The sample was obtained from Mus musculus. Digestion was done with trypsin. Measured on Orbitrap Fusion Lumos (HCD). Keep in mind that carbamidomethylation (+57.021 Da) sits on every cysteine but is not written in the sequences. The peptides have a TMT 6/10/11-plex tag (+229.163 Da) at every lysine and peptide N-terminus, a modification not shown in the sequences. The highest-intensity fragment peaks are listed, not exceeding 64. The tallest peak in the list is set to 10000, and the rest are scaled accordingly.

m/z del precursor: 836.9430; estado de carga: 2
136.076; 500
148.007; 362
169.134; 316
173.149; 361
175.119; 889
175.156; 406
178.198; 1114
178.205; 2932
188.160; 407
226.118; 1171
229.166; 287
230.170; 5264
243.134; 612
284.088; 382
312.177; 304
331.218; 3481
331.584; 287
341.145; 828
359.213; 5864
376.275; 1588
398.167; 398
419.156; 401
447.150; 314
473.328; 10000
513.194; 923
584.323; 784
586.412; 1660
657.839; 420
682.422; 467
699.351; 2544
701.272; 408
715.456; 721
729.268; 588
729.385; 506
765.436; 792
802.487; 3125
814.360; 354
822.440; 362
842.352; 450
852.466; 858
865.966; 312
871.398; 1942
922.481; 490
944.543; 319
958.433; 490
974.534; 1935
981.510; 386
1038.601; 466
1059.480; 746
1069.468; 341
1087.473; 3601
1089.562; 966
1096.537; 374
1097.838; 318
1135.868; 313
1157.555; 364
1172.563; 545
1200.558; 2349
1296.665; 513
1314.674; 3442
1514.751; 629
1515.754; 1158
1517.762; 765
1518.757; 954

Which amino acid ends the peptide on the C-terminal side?
K, lysine.

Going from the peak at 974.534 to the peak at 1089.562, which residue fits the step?
The residue mass of asparagine (N) with deamidation is 115.027, which matches the gap of 115.028.

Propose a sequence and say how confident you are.
EPQN[+0.9840]GDSELPK, 0.99

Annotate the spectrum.
226.12 (int. PQ), 230.17 (intact tag), 243.13 (int. EL), 331.22 (a1), 341.15 (int. PQN[+0.9840]), 359.21 (b1), 376.28 (y1), 398.17 (int. PQN[+0.9840]G), 473.33 (y2), 513.19 (int. PQN[+0.9840]GD), 584.32 (b3), 586.41 (y3), 657.84 (y10^2+), 699.35 (b4), 715.46 (y4), 802.49 (y5), 871.40 (b6), 958.43 (b7), 974.53 (y7), 1059.48 (a8), 1069.47 (b8-H2O), 1087.47 (b8), 1089.56 (y8), 1172.56 (a9), 1200.56 (b9), 1296.67 (y10-H2O), 1314.67 (y10)

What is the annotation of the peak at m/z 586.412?
It is y3 at m/z 586.412: the last 3 residues (LPK), charge 1+.

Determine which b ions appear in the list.
b1, b3, b4, b6, b7, b8 and b9.